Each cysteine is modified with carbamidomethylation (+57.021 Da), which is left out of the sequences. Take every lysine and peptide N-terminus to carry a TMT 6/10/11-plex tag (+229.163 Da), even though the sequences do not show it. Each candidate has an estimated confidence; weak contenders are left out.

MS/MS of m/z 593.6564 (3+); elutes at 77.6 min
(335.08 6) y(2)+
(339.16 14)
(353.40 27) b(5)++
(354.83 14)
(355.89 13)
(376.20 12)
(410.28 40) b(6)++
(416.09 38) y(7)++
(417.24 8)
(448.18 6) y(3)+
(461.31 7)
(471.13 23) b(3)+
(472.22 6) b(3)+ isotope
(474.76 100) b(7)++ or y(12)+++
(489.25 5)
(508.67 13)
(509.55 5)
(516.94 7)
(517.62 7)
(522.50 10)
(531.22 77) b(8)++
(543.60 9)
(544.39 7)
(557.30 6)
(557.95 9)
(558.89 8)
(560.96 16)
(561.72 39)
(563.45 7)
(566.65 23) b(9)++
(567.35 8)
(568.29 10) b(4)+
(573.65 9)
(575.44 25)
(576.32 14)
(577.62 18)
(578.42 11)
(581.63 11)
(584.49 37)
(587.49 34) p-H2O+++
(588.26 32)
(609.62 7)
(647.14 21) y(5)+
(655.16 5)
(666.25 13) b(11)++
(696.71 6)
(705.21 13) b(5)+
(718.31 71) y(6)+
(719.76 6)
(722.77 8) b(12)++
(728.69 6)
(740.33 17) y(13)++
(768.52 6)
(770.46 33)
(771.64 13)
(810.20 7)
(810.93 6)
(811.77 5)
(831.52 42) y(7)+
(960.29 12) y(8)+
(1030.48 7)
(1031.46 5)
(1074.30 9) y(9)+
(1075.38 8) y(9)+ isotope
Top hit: AGLPHNEIAAQICR (secure)
Modifications: only the fixed ones
Molecular formula: C73[13C]4H128N23[15N]O22S
Calculated monoisotopic mass: 1777.9460 Da
Explained intensity: 55%
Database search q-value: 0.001

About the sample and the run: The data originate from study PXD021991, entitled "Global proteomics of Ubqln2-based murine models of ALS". Species in the dataset: Homo sapiens and Mus musculus. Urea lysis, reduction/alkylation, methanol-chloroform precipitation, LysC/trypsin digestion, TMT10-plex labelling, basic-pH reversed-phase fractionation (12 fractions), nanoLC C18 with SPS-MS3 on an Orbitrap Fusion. Conditions of this sample: material: hippocampus; tmt channels: Ubqln2 knockout and wild type littermates mixed; method: TMT10-plex SPS-MS3, Orbitrap Fusion; fraction: 6. Proteolytic enzyme: trypsin. Spectra were acquired by CID fragmentation. Fragments were measured at unit resolution, so match them within 0.5 m/z.